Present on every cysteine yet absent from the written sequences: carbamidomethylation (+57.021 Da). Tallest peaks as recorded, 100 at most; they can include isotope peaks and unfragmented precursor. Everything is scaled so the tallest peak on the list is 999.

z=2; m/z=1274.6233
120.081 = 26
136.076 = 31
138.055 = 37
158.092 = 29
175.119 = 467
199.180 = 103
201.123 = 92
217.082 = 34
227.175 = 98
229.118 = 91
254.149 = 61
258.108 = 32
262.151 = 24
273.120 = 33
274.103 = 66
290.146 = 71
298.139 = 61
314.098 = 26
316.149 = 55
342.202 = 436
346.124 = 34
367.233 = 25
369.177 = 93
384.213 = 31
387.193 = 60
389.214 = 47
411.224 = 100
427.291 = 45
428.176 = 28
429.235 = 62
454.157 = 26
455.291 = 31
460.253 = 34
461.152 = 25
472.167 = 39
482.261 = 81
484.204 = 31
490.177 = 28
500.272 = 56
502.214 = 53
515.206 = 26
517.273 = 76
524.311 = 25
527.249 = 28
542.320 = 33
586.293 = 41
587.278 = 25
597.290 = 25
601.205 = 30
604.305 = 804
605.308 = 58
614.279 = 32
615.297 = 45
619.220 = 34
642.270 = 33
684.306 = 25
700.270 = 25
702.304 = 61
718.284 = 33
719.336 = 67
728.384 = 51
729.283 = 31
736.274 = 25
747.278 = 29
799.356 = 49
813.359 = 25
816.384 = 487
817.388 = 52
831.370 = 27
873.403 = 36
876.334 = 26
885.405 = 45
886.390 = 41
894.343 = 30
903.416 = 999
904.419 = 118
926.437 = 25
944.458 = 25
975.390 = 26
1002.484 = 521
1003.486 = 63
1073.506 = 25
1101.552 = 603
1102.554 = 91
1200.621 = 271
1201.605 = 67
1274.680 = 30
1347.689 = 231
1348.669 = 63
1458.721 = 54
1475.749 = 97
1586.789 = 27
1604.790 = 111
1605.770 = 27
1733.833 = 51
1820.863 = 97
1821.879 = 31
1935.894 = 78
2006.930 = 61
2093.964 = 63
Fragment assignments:
ion	m/z
F immonium	120.081
y1-NH3	158.092
y1	175.119
a2	199.180
int(LS)	201.123
int(SE)	217.082
b2	227.175
int(LD)	229.118
int(EQ)	258.108
y2-NH3	273.120
int(SAD)	274.103
y2	290.146
int(DLS-H2O)	298.139
int(DLS)	316.149
b3	342.202
int(SEE)	346.124
y3	389.214
a4	427.291
int(PDSGA)	428.176
int(LDLS)	429.235
b4	455.291
y4	460.253
int(DSEE)	461.152
y5	517.273
b5-H2O	524.311
int(PDSGAV)	527.249
b5	542.320
y6-H2O	586.293
y6-NH3	587.278
y6	604.305
y6 isotope	605.308
y7-NH3	702.304
y7	719.336
b7	728.384
y8-NH3	799.356
y8	816.384
y8 isotope	817.388
y9-H2O	885.405
y9-NH3	886.390
y9	903.416
y9 isotope	904.419
b9	944.458
y10	1002.484
y10 isotope	1003.486
b10	1073.506
y11	1101.552
y11 isotope	1102.554
y12	1200.621
y13	1347.689
y14-NH3	1458.721
y14	1475.749
y15-H2O	1586.789
y15	1604.790
y16	1733.833
y17	1820.863
y17 isotope	1821.879
y18	1935.894
y19	2006.930
y20	2093.964
First choice: ILDLSADSEEQFVVVSPDSGAVDR (99%)
Chemical formula: C109H174N28O42
Source protein: ribose-phosphate diphosphokinase (prs, Q73J53)
Location: 230-253
Protein's organism: Treponema denticola
Observed mass: 2547.232 Da

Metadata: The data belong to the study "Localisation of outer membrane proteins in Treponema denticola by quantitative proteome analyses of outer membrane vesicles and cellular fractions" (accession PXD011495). This one is from Treponema denticola ATCC 35405. SDS-PAGE for 6 min, in-gel trypsin digestion, Orbitrap (Q Exactive) LC-MS/MS, label-free quantification with MaxQuant. Conditions of this sample: strain: ATCC 35405. Proteins were subjected to digestion with trypsin. The experiment used Q Exactive as its mass spectrometer.